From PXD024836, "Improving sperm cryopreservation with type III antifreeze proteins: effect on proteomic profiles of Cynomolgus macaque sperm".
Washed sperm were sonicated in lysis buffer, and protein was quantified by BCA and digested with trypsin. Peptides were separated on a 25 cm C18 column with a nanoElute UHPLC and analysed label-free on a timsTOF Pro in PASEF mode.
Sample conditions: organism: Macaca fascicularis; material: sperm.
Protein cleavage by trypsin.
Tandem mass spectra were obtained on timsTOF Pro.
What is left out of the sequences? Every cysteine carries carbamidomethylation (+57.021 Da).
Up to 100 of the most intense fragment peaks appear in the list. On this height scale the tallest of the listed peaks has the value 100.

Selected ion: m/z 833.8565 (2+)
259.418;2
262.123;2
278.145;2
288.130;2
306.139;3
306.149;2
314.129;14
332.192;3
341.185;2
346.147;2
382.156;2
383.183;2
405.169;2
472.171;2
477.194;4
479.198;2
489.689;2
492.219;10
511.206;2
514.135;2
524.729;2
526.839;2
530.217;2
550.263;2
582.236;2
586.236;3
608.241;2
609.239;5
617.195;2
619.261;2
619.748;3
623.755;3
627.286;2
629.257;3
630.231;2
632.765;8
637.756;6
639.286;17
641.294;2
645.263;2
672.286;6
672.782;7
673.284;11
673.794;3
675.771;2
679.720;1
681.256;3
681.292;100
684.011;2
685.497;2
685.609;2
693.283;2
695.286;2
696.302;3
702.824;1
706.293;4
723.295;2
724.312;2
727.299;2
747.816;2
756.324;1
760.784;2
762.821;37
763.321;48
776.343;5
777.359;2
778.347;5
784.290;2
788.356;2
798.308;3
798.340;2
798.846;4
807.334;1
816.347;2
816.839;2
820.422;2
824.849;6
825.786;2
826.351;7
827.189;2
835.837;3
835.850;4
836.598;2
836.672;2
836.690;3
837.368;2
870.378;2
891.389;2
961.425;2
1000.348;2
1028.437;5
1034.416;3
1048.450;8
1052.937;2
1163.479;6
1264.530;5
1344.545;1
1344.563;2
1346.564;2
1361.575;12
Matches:
* AAYPTDSQGHFCGQK (0.99)
Calculated mass: 1665.7206 Da
Precursor error: -13.3 ppm
Intensity explained: 70%
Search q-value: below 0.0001
Observed mass: 1665.698 Da
Peak labels:
- y3, 332.192
- y4, 492.219
- y5, 639.286
- y6, 776.343
- y8, 961.425
- y9, 1048.450
- y9++, 524.729
- y10, 1163.479
- y10++, 582.236
- y11, 1264.530
- y11++, 632.765
- y12, 1361.575
- y12++, 681.292
- y13++, 762.821
- y14++, 798.340
- b3, 306.139
- b6, 619.261
- b7, 706.293
- b9, 891.389
- b10, 1028.437
- y11-H2O++, 623.755
- y12-NH3, 1344.563
- y12-H2O++, 672.286
- y12-NH3++, 672.782
- b3-H2O, 288.130
- b8-H2O, 816.347
- a3, 278.145
- precursor-H2O++, 824.849
- int PTD, 314.129
- int YPTD, 477.194
- int PTDSQG, 586.236
- y12-NH3++ isotope, 673.284
- y13++ isotope, 763.321